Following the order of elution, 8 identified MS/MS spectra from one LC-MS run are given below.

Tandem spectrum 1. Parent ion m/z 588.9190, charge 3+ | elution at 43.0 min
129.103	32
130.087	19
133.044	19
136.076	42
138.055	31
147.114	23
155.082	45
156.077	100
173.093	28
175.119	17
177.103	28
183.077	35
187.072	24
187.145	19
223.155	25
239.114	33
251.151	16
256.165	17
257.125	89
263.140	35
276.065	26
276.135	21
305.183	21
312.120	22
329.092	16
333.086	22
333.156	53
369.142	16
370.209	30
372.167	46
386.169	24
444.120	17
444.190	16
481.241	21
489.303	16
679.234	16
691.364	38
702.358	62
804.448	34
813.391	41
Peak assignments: 156.08 is y1 +H; 257.13 is y2 +T; 370.21 is y3 +I; 702.36 is y6 +GFQ; 239.11 is y2-H2O; 481.24 is y4-NH3; 813.39 is y7-NH3; 183.08 is b2-H2O; 312.12 is b3-H2O; 369.14 is b4-H2O; 173.09 is a2; 333.09 is GC(cam)D internal; 333.16 is QGF internal; 133.04 is immonium C(cam)
Top hit: EAEGC(cam)DC(cam)LQGFQITH
Chance of being right: 90%
Modified residues: carbamidomethylation on C5 and carbamidomethylation on C7; Chemical formula: C72H109N21O27S2; Calculated monoisotopic mass: 1763.7243 Da; Explained intensity: 46%; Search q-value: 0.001; Specificity: one end was not made by the enzyme

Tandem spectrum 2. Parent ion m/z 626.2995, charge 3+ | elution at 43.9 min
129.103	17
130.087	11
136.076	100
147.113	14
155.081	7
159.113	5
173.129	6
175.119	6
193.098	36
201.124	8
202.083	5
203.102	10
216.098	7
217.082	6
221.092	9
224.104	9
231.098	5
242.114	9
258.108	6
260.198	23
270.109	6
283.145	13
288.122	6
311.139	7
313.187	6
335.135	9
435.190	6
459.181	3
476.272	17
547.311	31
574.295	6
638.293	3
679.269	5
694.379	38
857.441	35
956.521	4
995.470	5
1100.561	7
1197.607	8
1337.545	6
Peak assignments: 147.11 is y1 +K; 260.20 is y2 +L; 476.27 is y4 +SE; 547.31 is y5 +A; 694.38 is y6 +F; 857.44 is y7 +Y; 1100.56 is y10 +GSV; 1197.61 is y11 +P; 221.09 is b2 +GY; 335.14 is b3 +N; 679.27 is b6 +SQE; 129.10 is y1-H2O; 130.09 is y1-NH3; 193.10 is a2; 155.08 is PG internal; 202.08 is NS internal; 216.10 is SQ internal; 217.08 is SE internal; 224.10 is PGS-H2O internal; 242.11 is PGS internal; 258.11 is QE internal; 270.11 is ASE-H2O internal; 283.15 is YF-CO internal; 288.12 is ASE internal; 311.14 is YF internal; 435.19 is FASE internal; 459.18 is NSQE internal; 136.08 is immonium Y
Top hit: GYNSQEPGSVYFASELK picked at isotope +1
Chance of being right: 99%
Modified residues: none; Chemical formula: C84H122N20O29; Calculated monoisotopic mass: 1874.8687 Da; Explained intensity: 86%; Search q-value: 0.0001; Protein: asparagine synthase (glutamine-hydrolyzing) (SMACR_05583, A0A8S8ZE15); Residues: 148-164

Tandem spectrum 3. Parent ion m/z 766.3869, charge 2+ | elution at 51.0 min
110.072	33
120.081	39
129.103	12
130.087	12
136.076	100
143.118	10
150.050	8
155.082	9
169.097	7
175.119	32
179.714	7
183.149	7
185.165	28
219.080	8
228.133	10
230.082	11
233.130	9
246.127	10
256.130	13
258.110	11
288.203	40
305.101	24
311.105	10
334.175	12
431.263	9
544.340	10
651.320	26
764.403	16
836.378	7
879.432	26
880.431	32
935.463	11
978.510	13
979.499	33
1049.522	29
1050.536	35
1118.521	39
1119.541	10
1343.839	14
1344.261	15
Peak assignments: 175.12 is y1 +R; 764.40 is y7; 978.51 is y9 +VD; 1049.52 is y10 +A; 334.18 is b3 +GLY; 651.32 is b6 +M(ox)AV; 879.43 is b8 +DL; 143.12 is a2; 228.13 is LGG internal; 120.08 is immonium F; 136.08 is immonium Y; 880.43 is b8 isotope
Top hit: GLYM(ox)AVDLGGTNFR picked at isotope +2
Chance of being right: 99%
Modified residues: oxidation on M4; Chemical formula: C67H104N18O21S; Calculated monoisotopic mass: 1528.7344 Da; Explained intensity: 44%; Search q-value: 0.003; Protein: glucokinase (SMACR_01265, A0A8S8ZXR2); Residues: 261-274

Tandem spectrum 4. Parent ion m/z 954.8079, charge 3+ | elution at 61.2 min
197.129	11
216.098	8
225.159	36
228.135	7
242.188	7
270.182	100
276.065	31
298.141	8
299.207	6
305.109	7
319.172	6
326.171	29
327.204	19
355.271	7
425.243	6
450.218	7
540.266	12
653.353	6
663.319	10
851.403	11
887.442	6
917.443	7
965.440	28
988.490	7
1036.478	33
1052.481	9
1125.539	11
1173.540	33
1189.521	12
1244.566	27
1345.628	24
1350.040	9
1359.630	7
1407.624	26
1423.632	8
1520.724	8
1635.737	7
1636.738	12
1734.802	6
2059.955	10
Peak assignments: 319.17 is y3 +GSR; 450.22 is y4 +M; 663.32 is y6 +NV; 851.40 is y8 +ST; 965.44 is y9 +N; 1036.48 is y10 +A; 1173.54 is y11 +H; 1244.57 is y12 +A; 1407.62 is y13 +Y; 1520.72 is y14 +I; 1635.74 is y15 +D; 1734.80 is y16 +V; 2059.96 is y19 +PVE; 270.18 is b3 +LGV; 242.19 is a3; 197.13 is PV internal; 216.10 is NT internal; 326.17 is PVE internal; 540.27 is PVEVD internal; 1636.74 is y15 isotope
Top hit: LGVIGM(ox)NTPVEVDIYAHANSTNVMGSR picked at isotope +1
Chance of being right: 90%
Runners-up: LGVIGM(ox)N(deam)TPVEVDIYAHANSTNVMGSR - 5%
A deamidated peptide is hard to tell from a heavier isotope of the unmodified one.
Modified residues: oxidation on M6; Chemical formula: C121H197N35O41S2; Calculated monoisotopic mass: 2860.3848 Da; Explained intensity: 63%; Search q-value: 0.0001; Protein: Acetyl-CoA hydrolase (SMACR_09176, A0A8S8ZFY2); Residues: 367-393

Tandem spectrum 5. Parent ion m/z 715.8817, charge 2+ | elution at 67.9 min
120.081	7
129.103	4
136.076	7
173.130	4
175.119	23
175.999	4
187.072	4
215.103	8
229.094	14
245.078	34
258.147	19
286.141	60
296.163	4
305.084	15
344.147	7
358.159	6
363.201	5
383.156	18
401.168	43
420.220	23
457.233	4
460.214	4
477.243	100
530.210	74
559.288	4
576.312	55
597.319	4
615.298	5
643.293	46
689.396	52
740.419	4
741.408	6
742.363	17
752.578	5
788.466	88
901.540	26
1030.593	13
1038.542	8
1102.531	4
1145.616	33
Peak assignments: 175.12 is y1 +R; 363.20 is y3 +ST; 420.22 is y4 +G; 477.24 is y5 +G; 576.31 is y6 +V; 689.40 is y7 +L; 788.47 is y8 +V; 901.54 is y9 +I; 1030.59 is y10 +E; 1145.62 is y11 +D; 187.07 is b2 +(fo)-SA; 286.14 is b3 +V; 401.17 is b4 +D; 530.21 is b5 +E; 643.29 is b6 +I; 742.36 is b7 +V; 460.21 is y5-NH3; 559.29 is y6-NH3; 383.16 is b4-H2O; 258.15 is a3; 615.30 is a6; 215.10 is VD internal; 245.08 is DE internal; 344.15 is VDE internal; 358.16 is DEI internal; 457.23 is VDEI internal
Top hit: (fo)-SAVDEIVLVGGSTR
Chance of being right: 90%
Modified residues: formylation on the N-terminus; Chemical formula: C60H103N17O23; Calculated monoisotopic mass: 1429.7413 Da; Explained intensity: 90%; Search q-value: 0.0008; Protein: non-chaperonin molecular chaperone ATPase (SMACR_04972, A0A8S8ZGD3); Residues: 418-431

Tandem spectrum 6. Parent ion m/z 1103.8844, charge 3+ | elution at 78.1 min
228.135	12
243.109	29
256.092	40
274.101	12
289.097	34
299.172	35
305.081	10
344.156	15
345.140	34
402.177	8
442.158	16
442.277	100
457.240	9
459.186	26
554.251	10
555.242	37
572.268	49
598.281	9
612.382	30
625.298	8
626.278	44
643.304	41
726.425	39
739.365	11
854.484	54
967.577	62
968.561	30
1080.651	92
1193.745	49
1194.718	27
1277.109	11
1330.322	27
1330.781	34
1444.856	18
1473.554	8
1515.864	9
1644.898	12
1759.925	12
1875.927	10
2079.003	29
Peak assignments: 442.28 is y4; 612.38 is y6 +GL; 726.43 is y7 +N; 854.48 is y8 +Q; 967.58 is y9 +L; 1080.65 is y10 +L; 1193.75 is y11 +L; 1330.78 is y12 +H; 1444.86 is y13 +N; 1515.86 is y14 +A; 1644.90 is y15 +E; 1759.93 is y16 +D; 1277.11 is y22(2+); 274.10 is b3 +DTG; 345.14 is b4 +A; 459.19 is b5 +N; 572.27 is b6 +L; 643.30 is b7 +A; 256.09 is b3-H2O; 442.16 is b5-NH3; 554.25 is b6-H2O; 555.24 is b6-NH3; 625.30 is b7-H2O; 626.28 is b7-NH3; 739.37 is b8-NH3; 228.14 is NL internal; 243.11 is QN internal; 289.10 is C(cam)Q internal; 299.17 is ANL internal; 344.16 is TGAN internal; 402.18 is IC(cam)Q internal
Top hit: DTGANLAIC(cam)QWGFDDEANHLLLQNGLPAVR picked at isotope +1
Chance of being right: 99%
Modified residues: carbamidomethylation on C9; Chemical formula: C144H222N42O46S; Calculated monoisotopic mass: 3307.6044 Da; Explained intensity: 86%; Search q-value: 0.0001; Protein: T-complex protein 1 subunit epsilon (SMACR_06155, A0A8S8ZFU0); Residues: 299-328

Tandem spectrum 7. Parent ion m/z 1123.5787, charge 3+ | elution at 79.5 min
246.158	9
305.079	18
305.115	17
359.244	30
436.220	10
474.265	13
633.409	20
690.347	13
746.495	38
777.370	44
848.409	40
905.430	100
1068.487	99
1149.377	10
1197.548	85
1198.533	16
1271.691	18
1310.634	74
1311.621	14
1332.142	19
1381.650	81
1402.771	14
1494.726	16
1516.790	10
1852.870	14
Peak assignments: 246.16 is y2 +AR; 359.24 is y3 +I; 474.27 is y4 +D; 690.35 is y6 +SE; 777.37 is y7 +S; 848.41 is y8 +A; 905.43 is y9 +G; 1068.49 is y10 +Y; 1197.55 is y11 +E; 1310.63 is y12 +L; 1381.65 is y13 +A; 1494.73 is y14 +L; 1852.87 is y18; 1311.62 is y26(2+); 633.41 is b6; 746.50 is b7 +I; 1271.69 is b13; 1402.77 is b14 +M
Top hit: LLGVHIIGPNAGEMIAEGTLALEYGASSEDIAR picked at isotope +1
Chance of being right: 98%
Modified residues: none; Chemical formula: C147H239N39O49S; Calculated monoisotopic mass: 3366.7130 Da; Explained intensity: 88%; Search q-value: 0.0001; Protein: Dihydrolipoyl dehydrogenase (SMACR_08297, A0A8S8ZJB7); Residues: 446-478

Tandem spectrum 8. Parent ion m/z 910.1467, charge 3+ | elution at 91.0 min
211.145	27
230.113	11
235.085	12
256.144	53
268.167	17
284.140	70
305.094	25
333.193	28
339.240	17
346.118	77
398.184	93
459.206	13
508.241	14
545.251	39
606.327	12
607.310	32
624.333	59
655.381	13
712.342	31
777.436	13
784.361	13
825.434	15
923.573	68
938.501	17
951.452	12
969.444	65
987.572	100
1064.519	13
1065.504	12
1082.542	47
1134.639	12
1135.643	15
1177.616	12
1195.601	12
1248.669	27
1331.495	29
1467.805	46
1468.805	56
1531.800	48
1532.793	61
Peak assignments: 333.19 is y2 +WK; 777.44 is y6; 987.57 is y8 +PL; 1134.64 is y9 +F; 1248.67 is y10 +N; 1531.80 is y12 +PW; 624.33 is b6; 784.36 is b7 +C(cam); 969.44 is b9 +GQ; 1082.54 is b10 +I; 1195.60 is b11 +I; 923.57 is y8-CH4SO; 1467.81 is y12-CH4SO; 508.24 is b5-NH3; 606.33 is b6-H2O; 607.31 is b6-NH3; 951.45 is b9-H2O; 1064.52 is b10-H2O; 1065.50 is b10-NH3; 1177.62 is b11-H2O; 230.11 is a2; 211.15 is PL internal; 256.14 is PW-CO internal; 268.17 is PLG internal; 284.14 is PW internal; 346.12 is C(cam)GQ internal; 398.18 is PWN internal; 545.25 is PWNF internal; 655.38 is PLLM(ox)LA internal; 1135.64 is y9 isotope; 1468.81 is y12-CH4SO isotope; 1532.79 is y12 isotope
Top hit: QEPLGVC(cam)GQIIPWNFPLLM(ox)LAWK picked at isotope +2
Chance of being right: 85%
Runners-up: QEPLGVC(cam)GQIIPWN(deam)FPLLM(ox)LAWK picked at isotope +1 - 5%
A deamidated peptide is hard to tell from a heavier isotope of the unmodified one.
Modified residues: carbamidomethylation on C7 and oxidation on M19; Chemical formula: C129H196N30O31S2; Calculated monoisotopic mass: 2725.4124 Da; Explained intensity: 88%; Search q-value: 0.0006; Protein: Aldehyde dehydrogenase (SMACR_08869, A0A8S8ZEQ2); Residues: 154-176

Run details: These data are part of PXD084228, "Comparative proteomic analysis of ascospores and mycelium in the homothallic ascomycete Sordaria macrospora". The analysed material came from Sordaria macrospora. The study compares the proteomes of wild-type Sordaria macrospora sexual spores (ascospores) and vegetative mycelium to understand spore stress resistance. Three biological replicates per stage were analysed by label-free quantitative LC-MS after gel fractionation of each sample. Proteins were digested with trypsin. These are HCD spectra acquired on Q Exactive HF.